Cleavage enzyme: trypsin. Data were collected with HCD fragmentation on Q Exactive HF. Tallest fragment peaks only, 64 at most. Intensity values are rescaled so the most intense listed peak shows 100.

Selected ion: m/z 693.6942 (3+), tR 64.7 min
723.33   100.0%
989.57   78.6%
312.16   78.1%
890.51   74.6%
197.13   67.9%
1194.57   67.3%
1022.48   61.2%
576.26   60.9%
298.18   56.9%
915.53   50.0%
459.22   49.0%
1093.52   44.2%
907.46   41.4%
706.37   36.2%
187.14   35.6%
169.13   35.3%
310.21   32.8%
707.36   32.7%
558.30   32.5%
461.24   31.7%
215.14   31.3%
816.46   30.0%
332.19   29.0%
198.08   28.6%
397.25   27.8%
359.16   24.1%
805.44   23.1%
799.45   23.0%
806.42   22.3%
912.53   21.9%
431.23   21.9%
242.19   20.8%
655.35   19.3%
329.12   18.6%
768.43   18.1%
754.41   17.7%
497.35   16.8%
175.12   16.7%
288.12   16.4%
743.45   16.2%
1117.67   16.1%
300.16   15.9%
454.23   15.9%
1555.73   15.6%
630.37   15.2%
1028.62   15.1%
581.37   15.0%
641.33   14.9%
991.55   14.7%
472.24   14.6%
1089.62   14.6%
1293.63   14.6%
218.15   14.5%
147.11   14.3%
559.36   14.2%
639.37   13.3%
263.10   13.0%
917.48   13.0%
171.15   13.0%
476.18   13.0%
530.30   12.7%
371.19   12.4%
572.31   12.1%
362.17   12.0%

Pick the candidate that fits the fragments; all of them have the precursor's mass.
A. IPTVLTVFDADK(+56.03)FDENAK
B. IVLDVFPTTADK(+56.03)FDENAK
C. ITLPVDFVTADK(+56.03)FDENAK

Best fit: C
Matched b and y fragment ions: 12 for A, 12 for B and 16 for C.

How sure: very likely
Peaks accounted for: 723.33: y6 | 312.16: internal PVD | 197.13: b2-H2O | 1194.57: y10 | 1022.48: y8 | 576.26: y5 | 459.22: internal PVDF | 1093.52: y9 | 907.46: y7 | 187.14: a2 | 310.21: b3-H2O | 558.30: internal PVDFV | 461.24: y4 | 215.14: b2 | 332.19: y3 | 768.43: b7-H2O | 288.12: internal TAD | 454.23: y7 2+ | 1555.73: y13 | 472.24: internal TADK(+56.03) | 1293.63: y11 | 218.15: y2 | 147.11: y1 | 639.37: b6 | 371.19: internal ADK(+56.03) | 362.17: y6 2+